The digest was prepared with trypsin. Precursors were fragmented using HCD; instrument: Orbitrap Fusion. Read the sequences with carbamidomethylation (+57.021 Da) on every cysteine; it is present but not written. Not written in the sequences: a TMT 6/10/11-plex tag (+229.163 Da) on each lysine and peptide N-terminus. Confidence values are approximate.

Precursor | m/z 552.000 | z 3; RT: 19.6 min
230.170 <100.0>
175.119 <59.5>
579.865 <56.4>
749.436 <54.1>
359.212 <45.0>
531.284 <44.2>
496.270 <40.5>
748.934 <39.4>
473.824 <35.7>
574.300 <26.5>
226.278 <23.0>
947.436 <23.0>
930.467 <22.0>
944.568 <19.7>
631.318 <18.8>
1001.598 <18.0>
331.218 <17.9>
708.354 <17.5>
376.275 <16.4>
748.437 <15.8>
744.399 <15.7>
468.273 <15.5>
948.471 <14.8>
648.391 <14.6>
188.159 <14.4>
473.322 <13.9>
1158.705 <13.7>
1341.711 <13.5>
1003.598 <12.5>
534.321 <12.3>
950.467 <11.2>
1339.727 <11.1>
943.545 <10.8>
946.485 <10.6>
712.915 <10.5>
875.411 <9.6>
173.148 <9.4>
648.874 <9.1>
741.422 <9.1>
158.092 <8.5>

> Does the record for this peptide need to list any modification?
Negative.

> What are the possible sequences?
1) EHPDVNKK 0.95

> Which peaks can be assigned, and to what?
- 376.275: y1+
- 473.824: y4++
- 579.865: y6++
- 648.391: y7++
- 359.212: b1+
- 496.270: b2+
- 708.354: b4+
- 331.218: a1+
- 468.273: a2+
- 230.170: intact tag

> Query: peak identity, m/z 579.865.
mz=579.865; ion=y6++; description=the last 6 residues (PDVNKK), charge 2+